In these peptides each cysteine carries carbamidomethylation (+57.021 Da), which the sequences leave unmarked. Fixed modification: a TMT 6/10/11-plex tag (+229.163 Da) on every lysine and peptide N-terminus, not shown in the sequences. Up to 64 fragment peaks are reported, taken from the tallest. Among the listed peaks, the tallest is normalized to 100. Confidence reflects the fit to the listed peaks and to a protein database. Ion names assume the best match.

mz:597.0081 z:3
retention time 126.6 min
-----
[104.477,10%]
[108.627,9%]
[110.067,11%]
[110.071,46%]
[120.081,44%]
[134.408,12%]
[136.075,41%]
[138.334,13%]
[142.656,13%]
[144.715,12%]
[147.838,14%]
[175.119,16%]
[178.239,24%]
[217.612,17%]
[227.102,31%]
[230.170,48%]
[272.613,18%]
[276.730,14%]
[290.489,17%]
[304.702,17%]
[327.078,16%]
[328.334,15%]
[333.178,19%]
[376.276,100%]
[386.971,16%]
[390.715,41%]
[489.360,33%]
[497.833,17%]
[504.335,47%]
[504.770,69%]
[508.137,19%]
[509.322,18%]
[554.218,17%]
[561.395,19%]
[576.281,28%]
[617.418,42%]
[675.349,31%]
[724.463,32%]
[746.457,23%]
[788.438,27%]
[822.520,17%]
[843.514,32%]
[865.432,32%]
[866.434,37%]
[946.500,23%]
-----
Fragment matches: 376.276 -> y1+ | 504.335 -> y2+ | 617.418 -> y3+ | 746.457 -> y4+ | 843.514 -> y5+ | 576.281 -> b2+ | 675.349 -> b3+ | 788.438 -> b4+ | 946.500 -> b6+ | 230.170 -> tag ion
Putative IDs:
- WCVLSAPEIQK (prob. 0.99)
Molecular formula: C76[13C]8H135N17[15N]2O21S | Calculated monoisotopic mass: 1788.0010 Da | Error: +0.8 ppm | Matched intensity: 34% | Backbone bonds with an ion: 8 of 10 | Precursor neutral mass: 1788.002 Da | Residues whose order the peaks leave open: W1-C2, S5-A6

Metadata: Sampled organism(s): Felis catus. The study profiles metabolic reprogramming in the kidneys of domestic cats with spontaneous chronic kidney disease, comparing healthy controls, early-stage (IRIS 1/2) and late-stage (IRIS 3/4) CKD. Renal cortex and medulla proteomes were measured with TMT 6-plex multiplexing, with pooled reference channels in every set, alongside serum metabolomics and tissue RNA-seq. Conditions of this sample: material: kidney medulla. The digestion used trypsin. What were the spectra measured on? Orbitrap Fusion Lumos.